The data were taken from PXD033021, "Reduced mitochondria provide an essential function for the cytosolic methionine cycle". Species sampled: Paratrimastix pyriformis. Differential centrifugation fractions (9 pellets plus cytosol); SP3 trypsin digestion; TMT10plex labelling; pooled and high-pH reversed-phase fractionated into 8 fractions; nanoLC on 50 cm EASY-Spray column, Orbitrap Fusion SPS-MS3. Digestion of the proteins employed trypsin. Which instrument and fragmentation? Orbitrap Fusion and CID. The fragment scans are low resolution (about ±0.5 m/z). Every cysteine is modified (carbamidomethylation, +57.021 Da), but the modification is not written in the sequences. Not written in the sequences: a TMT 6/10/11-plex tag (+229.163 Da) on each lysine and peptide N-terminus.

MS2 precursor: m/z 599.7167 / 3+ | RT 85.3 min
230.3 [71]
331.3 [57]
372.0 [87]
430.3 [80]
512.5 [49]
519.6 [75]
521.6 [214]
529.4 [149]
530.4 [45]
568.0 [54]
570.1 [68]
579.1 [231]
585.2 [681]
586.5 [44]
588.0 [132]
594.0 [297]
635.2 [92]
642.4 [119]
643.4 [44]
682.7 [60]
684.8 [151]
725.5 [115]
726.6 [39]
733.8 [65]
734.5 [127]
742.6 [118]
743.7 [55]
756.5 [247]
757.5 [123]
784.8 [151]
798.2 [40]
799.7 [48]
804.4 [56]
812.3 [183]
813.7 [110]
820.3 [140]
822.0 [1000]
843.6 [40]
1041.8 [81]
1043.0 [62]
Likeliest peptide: TVVLNPTTPLKR
Chance of being right: 0.99
Mods: only the fixed ones; Matched intensity: 44%; Backbone bonds with an ion: 8 of 11; Organism: Paratrimastix pyriformis; Observed mass: 1796.128 Da
Fragment matches: 331.3: b1, 372.0: y4 2+, 430.3: b2, 512.5: y7-H2O 2+, 521.6: y7 2+, 529.4: b3, 530.4: b3 isotope, 568.0: b9-H2O 2+, 594.0: precursor-H2O 3+, 635.2: y9 2+, 642.4: b4, 643.4: b4 isotope, 684.8: y10 2+, 725.5: y4-NH3 or y11-NH3 2+, 742.6: y4, 743.7: y4 isotope, 756.5: b5, 757.5: b5 isotope, 812.3: b11 2+, 843.6: y5, 1041.8: y7, 1043.0: y7 isotope